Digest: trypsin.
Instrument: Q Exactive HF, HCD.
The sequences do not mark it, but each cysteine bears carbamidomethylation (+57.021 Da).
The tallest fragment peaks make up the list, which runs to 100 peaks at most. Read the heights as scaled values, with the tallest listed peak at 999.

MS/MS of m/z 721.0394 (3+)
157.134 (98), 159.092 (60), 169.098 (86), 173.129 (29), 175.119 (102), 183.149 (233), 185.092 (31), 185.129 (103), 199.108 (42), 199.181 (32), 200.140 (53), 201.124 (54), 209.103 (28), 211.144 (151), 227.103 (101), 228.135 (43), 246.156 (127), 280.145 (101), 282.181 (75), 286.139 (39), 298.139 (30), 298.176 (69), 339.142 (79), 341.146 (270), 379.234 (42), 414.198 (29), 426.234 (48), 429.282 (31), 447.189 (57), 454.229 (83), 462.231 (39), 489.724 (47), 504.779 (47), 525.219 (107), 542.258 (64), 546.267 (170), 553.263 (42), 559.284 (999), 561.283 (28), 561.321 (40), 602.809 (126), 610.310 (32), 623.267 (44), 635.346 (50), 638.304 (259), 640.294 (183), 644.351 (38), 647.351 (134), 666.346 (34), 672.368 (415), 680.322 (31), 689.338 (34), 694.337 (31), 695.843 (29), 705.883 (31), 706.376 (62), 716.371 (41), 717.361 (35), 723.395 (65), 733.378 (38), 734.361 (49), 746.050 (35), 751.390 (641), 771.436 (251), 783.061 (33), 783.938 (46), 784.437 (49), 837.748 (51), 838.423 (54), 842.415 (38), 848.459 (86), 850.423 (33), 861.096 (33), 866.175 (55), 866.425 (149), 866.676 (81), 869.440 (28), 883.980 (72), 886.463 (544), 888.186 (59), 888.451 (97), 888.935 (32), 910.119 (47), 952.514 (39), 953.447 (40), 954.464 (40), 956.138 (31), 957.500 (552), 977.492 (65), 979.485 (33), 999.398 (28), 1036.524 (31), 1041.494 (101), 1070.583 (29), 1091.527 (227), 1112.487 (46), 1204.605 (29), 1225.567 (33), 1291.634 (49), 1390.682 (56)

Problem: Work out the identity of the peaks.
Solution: y1 (175.119), y2 (246.156), y4 (462.231), y5 (559.284), y5 2+ (280.145), y6 (672.368), y7 (771.436), y8 (886.463), y9 (957.500), y10 (1070.583), b3 (339.142), b4 (525.219), b5 (638.304), b6 (751.390), b8 (977.492), b9 (1091.527), b9 2+ (546.267), b10 (1204.605), b10 2+ (602.809), b12 (1390.682), b12 2+ (695.843), y5-NH3 (542.258), y8-NH3 (869.440), b6-H2O (733.378), b6-NH3 (734.361), a5 (610.310), a6 (723.395), internal IA-CO (157.134), internal LP-CO (183.149), internal PS (185.092), internal IA (185.129), internal PE-CO (199.108), internal NI-CO (200.140), internal LP (211.144), internal PE (227.103), internal NI (228.135), internal ADV (286.139), internal LPS (298.176), internal PEN (341.146), internal NIAD (414.198), internal LPEN (454.229), internal PENIAD (640.294), Imm-W (159.092)

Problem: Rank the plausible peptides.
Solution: SNHWLLPENIADVLPSEAR (confidence 99%)

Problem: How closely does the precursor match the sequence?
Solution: Theoretical m/z = 721.0394, thus error = 0.0 ppm.

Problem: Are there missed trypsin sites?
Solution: None were missed.

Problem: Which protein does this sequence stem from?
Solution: ATP phosphoribosyltransferase regulatory subunit (hisZ, Q0K971), residues 2 to 20.

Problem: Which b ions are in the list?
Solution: b3, b4, b5, b6, b8, b9, b10 and b12.